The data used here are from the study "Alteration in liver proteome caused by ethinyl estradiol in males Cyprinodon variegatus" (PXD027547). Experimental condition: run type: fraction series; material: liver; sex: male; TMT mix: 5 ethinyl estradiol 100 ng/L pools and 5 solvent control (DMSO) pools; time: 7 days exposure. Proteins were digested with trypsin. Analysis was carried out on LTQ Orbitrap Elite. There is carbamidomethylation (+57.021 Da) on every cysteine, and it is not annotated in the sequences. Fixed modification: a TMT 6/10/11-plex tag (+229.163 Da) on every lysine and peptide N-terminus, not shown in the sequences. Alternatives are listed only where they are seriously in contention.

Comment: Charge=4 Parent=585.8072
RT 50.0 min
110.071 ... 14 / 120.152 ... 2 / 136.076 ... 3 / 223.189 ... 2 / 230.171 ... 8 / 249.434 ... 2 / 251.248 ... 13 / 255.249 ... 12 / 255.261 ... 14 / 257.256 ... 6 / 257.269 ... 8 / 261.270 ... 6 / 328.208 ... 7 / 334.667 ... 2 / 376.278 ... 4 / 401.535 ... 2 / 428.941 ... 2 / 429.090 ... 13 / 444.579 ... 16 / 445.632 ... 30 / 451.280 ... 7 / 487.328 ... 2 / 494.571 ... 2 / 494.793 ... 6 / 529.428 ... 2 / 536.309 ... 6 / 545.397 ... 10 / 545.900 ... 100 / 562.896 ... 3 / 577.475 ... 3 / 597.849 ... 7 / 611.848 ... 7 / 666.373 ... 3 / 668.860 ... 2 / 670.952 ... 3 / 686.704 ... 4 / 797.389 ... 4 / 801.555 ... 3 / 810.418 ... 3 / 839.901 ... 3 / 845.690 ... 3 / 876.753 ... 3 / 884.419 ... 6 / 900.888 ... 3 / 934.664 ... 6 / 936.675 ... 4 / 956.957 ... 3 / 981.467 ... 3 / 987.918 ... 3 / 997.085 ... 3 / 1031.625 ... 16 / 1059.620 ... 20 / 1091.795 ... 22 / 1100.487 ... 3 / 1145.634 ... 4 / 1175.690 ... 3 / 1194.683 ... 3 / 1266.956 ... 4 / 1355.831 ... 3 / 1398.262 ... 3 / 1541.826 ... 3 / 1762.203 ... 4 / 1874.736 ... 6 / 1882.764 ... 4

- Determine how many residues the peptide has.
  The peptide is 14 residues long.

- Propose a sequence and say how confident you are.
  #1 QKADSAYHPSCTCK: 0.99

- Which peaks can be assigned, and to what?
  110.07 -> immonium H; 136.08 -> immonium Y; 230.17 -> tag ion; 376.28 -> y1; 451.28 -> b4^2+; 494.79 -> b5^2+; 536.31 -> y2; 611.85 -> b7^2+; 797.39 -> y4; 884.42 -> y5; 981.47 -> y6; 1031.63 -> a6; 1059.62 -> b6

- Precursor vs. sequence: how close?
  Theory gives m/z 585.8065; the error is then +1.1 ppm.

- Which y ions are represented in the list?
  y1, y2, y4, y5 and y6.

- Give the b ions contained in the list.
  b4, b5, b6 and b7.

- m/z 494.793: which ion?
  Ion: b5^2+. m/z: 494.793. Corresponds to the first 5 residues (QKADS), charge 2+.